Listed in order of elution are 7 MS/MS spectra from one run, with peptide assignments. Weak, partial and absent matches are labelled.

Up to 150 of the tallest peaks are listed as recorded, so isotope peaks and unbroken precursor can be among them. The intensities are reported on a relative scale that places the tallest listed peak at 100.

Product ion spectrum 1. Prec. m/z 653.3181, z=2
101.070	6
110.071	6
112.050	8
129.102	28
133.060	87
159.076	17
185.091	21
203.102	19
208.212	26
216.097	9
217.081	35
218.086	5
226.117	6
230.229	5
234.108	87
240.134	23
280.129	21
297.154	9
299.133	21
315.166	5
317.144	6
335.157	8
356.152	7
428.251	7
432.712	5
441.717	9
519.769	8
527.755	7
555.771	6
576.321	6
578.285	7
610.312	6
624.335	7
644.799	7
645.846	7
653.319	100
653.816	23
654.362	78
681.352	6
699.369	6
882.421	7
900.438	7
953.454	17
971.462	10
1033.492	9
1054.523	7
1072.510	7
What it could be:
  E[+57.0215]KLEAAGGSATTN (55%)
  [+57.0215]-EKLEAAGGSATTN (10%)
  EK[+57.0215]LEAAGGSATTN (5%)
The site of the modification is ambiguous.
Fragment annotation (top candidate): precursor(2+) (653.319), y2 (234.108), y1 (133.060), y2-NH3 (217.081), precursor(2+)+i (653.816), TT-H2O internal (185.091), TT internal (203.102), a1 (159.076), b10-H2O (953.454), b10 (971.462), b9-H2O(2+) (441.717), b2-H2O (297.154), y2-H2O (216.097), y3 (335.157), b9 (900.438), precursor-NH3(2+) (644.799), b9-H2O (882.421), b11-H2O (1054.523), b12-H2O(2+) (578.285), b11 (1072.510), b3 (428.251), b11-H2O(2+) (527.755), b5-H2O (610.312), b6 (699.369), y3-H2O (317.144), b6-H2O (681.352), y2-NH3+i (218.086), b2 (315.166)

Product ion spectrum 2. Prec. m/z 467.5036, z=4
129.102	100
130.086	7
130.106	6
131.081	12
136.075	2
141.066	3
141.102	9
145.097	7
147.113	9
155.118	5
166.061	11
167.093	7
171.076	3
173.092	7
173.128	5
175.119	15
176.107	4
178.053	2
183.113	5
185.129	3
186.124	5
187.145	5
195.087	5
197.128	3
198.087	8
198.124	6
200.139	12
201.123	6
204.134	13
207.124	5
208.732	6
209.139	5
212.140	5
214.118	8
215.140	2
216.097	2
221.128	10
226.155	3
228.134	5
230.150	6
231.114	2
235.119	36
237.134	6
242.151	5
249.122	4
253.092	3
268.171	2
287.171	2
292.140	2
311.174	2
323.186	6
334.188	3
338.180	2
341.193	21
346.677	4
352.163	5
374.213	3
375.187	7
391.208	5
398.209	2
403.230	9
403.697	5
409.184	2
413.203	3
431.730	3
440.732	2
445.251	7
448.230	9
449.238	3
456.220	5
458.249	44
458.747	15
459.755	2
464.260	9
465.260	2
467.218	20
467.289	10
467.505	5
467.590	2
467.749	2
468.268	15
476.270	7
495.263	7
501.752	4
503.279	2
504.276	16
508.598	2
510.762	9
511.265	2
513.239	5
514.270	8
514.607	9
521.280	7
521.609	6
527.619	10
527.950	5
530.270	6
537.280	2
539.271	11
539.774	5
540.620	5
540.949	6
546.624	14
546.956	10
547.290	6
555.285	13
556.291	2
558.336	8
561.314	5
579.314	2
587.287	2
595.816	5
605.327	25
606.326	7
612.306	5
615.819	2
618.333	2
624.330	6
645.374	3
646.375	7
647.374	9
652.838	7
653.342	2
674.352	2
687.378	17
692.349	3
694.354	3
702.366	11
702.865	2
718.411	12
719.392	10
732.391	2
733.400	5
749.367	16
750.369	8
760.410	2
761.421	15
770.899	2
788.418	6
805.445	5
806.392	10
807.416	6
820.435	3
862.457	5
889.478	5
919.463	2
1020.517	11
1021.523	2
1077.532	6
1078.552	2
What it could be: no peptide assigned

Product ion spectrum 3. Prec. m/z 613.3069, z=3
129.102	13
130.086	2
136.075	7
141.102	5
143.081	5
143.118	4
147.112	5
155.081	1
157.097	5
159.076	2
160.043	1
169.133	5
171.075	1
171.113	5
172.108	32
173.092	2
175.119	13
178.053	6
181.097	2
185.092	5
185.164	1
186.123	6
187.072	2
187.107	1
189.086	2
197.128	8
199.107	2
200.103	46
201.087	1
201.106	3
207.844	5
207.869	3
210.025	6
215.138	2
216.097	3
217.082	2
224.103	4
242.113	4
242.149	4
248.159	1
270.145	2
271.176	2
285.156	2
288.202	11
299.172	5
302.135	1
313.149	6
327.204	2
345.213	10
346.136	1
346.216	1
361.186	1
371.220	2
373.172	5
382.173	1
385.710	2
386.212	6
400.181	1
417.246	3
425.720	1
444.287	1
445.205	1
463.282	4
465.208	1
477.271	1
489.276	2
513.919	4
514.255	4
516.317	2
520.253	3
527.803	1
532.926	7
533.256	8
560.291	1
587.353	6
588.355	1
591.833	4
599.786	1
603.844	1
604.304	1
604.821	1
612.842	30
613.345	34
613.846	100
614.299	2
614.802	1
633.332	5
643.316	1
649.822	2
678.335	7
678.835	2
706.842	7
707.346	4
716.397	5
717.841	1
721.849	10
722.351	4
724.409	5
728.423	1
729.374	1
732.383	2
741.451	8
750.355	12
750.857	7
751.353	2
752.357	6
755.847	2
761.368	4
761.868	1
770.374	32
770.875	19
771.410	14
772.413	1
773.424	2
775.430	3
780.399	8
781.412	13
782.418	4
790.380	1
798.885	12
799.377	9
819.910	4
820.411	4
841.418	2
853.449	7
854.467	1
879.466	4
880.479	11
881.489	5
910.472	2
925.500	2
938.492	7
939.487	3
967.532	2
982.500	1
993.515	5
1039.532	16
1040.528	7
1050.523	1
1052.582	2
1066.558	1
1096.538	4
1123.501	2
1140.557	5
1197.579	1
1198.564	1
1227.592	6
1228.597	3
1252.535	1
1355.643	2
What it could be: not identified

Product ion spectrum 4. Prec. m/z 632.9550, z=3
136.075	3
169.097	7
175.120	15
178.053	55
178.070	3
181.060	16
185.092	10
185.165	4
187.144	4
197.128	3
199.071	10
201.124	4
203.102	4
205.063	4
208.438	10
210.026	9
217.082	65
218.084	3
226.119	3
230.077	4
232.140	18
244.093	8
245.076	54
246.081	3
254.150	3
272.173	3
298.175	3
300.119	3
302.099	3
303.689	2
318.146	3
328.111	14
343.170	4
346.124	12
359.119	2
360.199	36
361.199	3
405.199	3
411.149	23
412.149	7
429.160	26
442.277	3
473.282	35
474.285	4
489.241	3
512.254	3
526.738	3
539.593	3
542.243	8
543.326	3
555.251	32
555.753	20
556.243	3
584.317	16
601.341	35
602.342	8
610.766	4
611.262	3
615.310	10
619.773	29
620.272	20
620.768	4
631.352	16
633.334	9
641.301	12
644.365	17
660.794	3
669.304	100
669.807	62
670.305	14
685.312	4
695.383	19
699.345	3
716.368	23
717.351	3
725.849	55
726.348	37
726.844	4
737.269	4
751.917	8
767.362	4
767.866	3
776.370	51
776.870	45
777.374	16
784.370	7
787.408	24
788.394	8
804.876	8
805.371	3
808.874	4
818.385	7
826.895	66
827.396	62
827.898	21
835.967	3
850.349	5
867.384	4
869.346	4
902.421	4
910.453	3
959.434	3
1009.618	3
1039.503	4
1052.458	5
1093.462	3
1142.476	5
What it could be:
  DETTIVEGAGDADQIQGR with a sodium ion in place of a proton (+21.982 Da); the site is not settled (90%)
Fragment annotation: y13(2+) (669.304), y16(2+) (826.895), a2 (217.082), y16(2+)+i (827.396), y13(2+)+i (669.807), y14(2+) (725.849), b2 (245.076), y15(2+) (776.370), y15(2+)+i (776.870), y14(2+)+i (726.348), y3 (360.199), y4 (473.282), y5 (601.341), y11(2+) (555.251), y12(2+) (619.773), b4-H2O (429.160), y7 (787.408), y6 (716.368), y16(2+)+2i (827.898), y11(2+)+i (555.753), y12(2+)+i (620.272), y2 (232.140), y15(2+)+2i (777.374), y5-NH3 (584.317), y1 (175.120), b3-H2O (328.111), y13(2+)+2i (670.305), b3 (346.124), TT-H2O internal (185.092), y5+i (602.342), DQ internal (244.093), b5-H2O (542.243), y16-NH3(2+) (818.385), y15-H2O(2+) (767.362), y4+i (474.285), y12-H2O(2+) (610.766), y14(2+)+2i (726.844), y12(2+)+2i (620.768), y3-NH3 (343.170), TT internal (203.102), y13-NH3(2+) (660.794), b2+i (246.081), y3+i (361.199), y12-H2O(2+)+i (611.262), y6-NH3 (699.345), a2+i (218.084), y15-H2O(2+)+i (767.866), y10(2+) (526.738)

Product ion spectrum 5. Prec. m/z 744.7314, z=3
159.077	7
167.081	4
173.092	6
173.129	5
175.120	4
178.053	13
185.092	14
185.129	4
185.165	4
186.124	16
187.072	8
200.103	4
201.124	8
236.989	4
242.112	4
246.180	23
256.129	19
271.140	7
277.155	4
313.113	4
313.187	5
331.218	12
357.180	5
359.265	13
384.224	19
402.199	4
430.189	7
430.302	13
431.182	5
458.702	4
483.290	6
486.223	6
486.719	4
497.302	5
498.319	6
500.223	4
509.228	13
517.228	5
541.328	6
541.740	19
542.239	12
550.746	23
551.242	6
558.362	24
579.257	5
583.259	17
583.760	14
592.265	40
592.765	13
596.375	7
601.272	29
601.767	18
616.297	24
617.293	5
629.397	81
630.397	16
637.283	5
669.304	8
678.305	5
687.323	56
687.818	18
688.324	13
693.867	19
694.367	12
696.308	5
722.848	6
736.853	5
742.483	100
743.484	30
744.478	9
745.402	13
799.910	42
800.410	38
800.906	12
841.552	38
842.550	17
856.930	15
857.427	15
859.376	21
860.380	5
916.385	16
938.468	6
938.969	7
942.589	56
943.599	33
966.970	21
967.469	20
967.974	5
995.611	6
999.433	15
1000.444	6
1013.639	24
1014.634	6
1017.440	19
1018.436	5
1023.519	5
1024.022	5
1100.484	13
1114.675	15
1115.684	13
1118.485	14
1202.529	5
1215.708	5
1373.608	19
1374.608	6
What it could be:
  [+57.0215]-KTDDVAGDGTTTATVLAQALVK (70%)
  K[+57.0215]TDDVAGDGTTTATVLAQALVK (10%)
  KTD[+57.0215]DVAGDGTTTATVLAQALVK (5%)
The site of the modification is ambiguous.
Fragment annotation (top candidate): y7 (742.483), y6 (629.397), b6 (687.323), y9 (942.589), y8 (841.552), y9+i (943.599), y7+i (743.484), b12-H2O(2+) (601.272), y10 (1013.639), b5 (616.297), y5 (558.362), y2 (246.180), b11-H2O(2+) (550.746), b8 (859.376), b14-H2O (1373.608), LAQA internal (384.224), b10 (1017.440), y8+i (842.550), b9 (916.385), y6+i (630.397), b1 (186.124), y11 (1114.675), b10-H2O (999.433), b11 (1118.485), b6+i (688.324), b11-H2O (1100.484), y11+i (1115.684), y3 (359.265), b10(2+) (509.228), y4 (430.302), TV internal (201.124), GT internal (159.077), b8(2+) (430.189), AQA internal (271.140), y10+i (1014.634), TA internal (173.092), b14-H2O+i (1374.608), y10-H2O (995.611), b10-H2O+i (1000.444), y10-H2O(2+) (498.319), y5-NH3 (541.328), b15-H2O(2+) (736.853), b8+i (860.380), LAQ internal (313.187), TV-CO internal (173.129), b4 (517.228), b14(2+) (696.308), y12 (1215.708), b12-NH3 (1202.529), b10+i (1018.436), b13-NH3(2+) (637.283), b9(2+) (458.702), b3 (402.199), AQ internal (200.103), b10-H2O(2+) (500.223), LA internal (185.129)

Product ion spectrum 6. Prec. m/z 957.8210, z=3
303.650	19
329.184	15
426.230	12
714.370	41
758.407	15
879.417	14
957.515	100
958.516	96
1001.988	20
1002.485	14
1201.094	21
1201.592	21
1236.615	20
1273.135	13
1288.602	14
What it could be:
  SLQAAGLEVGTIQDVTPQPHN[+0.9840]GC[+57.0215]RPPK (55%)
Fragment annotation: y6 (714.370), y22(2+) (1201.094), y22(2+)+i (1201.592), y18(2+) (1001.988), y23(2+) (1236.615), b3 (329.184), y18(2+)+i (1002.485), VTPQ internal (426.230)

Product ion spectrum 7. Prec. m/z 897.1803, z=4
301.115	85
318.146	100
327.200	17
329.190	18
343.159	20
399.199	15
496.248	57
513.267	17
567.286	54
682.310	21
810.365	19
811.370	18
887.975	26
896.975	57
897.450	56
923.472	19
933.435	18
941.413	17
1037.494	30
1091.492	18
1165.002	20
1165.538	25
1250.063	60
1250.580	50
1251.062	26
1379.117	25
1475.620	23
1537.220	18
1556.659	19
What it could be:
  VLNDAFGIEQGLM[+15.9949]TTVHAYTQDQNLQDAPHKD (90%)
Intensity explained: 65%
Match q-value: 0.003
Specificity: one end was not made by the enzyme
Fragment annotation: GLM[+15.9949] internal (318.146), NDA internal (301.115), y22(2+) (1250.063), y4 (496.248), y5 (567.286), y9 (1037.494), y10 (1165.538), y6 (682.310), y20(2+) (1165.002), LND internal (343.159), y7 (810.365), y8 (923.472), y7+i (811.370), y19(2+) (1091.492), y27(2+) (1537.220), b5 (513.267), b3 (327.200), y3 (399.199)

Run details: The sample originates from Amycolatopsis mediterranei S699. Sample conditions: material: cells. Protein cleavage by trypsin. Spectra were acquired on Q Exactive.